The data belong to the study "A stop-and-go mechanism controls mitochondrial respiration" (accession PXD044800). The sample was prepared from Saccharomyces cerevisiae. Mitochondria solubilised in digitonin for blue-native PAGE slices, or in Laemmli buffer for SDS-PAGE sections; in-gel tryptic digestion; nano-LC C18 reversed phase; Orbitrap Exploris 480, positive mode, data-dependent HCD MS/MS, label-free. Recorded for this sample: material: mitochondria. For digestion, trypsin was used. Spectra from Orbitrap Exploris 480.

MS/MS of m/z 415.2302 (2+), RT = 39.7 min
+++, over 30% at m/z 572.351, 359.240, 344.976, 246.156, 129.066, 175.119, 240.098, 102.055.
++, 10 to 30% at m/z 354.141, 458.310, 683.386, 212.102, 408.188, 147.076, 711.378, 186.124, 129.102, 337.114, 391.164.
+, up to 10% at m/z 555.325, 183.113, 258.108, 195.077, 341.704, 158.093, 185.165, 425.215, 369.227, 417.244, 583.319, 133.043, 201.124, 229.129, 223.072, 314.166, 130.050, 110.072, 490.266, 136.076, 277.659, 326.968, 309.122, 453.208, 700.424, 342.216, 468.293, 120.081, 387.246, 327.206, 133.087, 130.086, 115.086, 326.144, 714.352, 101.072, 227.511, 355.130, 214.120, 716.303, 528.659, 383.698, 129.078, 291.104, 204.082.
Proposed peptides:
1. EQNVLAR, 0.99
Modifications: none | Elemental formula: C34H60N12O12 | Calculated monoisotopic mass: 828.4454 Da | Precursor mass error: +0.6 ppm | Share of listed intensity explained: 56% | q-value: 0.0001 | Observed mass: 828.446 Da
Peak identities:
immonium Q 101.072
a1 102.055
y1-NH3 158.093
y1 175.119
int NV-CO 186.124
int NV 214.120
y2-NH3 229.129
b2-H2O 240.098
y2 246.156
b2 258.108
int NVL 327.206
y3-NH3 342.216
b3-H2O 354.141
y3 359.240
b4-H2O 453.208
y4 458.310
y5-NH3 555.325
y5 572.351
y6-NH3 683.386